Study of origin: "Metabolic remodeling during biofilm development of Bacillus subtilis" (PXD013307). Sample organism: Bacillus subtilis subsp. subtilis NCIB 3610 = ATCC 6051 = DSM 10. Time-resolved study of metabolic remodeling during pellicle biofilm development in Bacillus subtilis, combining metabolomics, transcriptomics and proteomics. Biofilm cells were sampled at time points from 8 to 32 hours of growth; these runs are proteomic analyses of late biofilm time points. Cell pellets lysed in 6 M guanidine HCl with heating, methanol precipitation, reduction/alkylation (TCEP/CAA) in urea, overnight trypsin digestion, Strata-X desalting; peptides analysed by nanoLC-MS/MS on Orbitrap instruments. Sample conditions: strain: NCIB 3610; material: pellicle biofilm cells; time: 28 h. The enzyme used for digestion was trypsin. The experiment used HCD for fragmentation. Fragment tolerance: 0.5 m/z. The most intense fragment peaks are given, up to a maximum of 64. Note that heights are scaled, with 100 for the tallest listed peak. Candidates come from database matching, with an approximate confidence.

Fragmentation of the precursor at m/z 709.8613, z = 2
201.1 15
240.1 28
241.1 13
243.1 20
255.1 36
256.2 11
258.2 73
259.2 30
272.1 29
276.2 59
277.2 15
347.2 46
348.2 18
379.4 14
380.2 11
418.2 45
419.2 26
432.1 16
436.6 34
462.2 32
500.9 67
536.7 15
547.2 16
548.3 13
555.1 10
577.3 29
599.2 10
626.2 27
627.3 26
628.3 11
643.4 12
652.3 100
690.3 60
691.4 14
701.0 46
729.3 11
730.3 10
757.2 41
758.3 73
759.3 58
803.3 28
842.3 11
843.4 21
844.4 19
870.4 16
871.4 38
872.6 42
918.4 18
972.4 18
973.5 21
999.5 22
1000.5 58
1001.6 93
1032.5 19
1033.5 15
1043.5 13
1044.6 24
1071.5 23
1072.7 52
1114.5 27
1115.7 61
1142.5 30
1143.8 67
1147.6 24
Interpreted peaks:
462.2 y4
577.3 y5 +D
690.3 y6 +L
803.3 y7 +I
918.4 y8 +D
1032.5 y9 +N
1147.6 y10 +D
272.1 b3 +IAS
729.3 b7
842.3 b8 +L
599.2 b6-17
701.0 prec-18(2+)
691.4 y6 13C
1033.5 y9 13C
Putative IDs: {"IASDNDILDSISR": "very high"}
PTMs: none
Share of listed intensity explained: 17%
Protein match: Uncharacterized ABC transporter ATP-binding protein YybJ (yybJ, P37494)
Residues: 103-115